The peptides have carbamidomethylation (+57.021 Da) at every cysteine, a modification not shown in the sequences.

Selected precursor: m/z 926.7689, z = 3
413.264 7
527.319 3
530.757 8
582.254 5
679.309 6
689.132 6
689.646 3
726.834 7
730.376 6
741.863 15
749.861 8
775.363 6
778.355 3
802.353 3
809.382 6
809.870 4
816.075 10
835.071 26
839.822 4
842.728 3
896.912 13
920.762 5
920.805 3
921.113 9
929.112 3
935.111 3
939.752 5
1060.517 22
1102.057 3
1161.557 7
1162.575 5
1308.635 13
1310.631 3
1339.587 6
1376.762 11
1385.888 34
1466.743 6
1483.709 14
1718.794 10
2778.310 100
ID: DHSEIPVYADETIFTPQDVSEVMR
Conf.: 60%
Marked peaks: parent at 2778.310, y(9) at 1060.517, y(11) at 1308.635, b(15) at 1718.794, y(9)^2 at 530.757, b(13)-18^2 at 726.834, y(10) at 1161.557, b(6) at 679.309, b(14)^2 at 809.382, b(12)-18 at 1339.587, b(5) at 582.254, parent-18^3 at 920.762

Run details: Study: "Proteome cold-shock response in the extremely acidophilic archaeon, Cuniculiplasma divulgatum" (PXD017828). This sample is of Cuniculiplasma divulgatum origin. Experimental condition: strain: S5 (JCM 30642T); material: cells; medium: modified DSMZ medium 88. The peptides result from digestion with trypsin.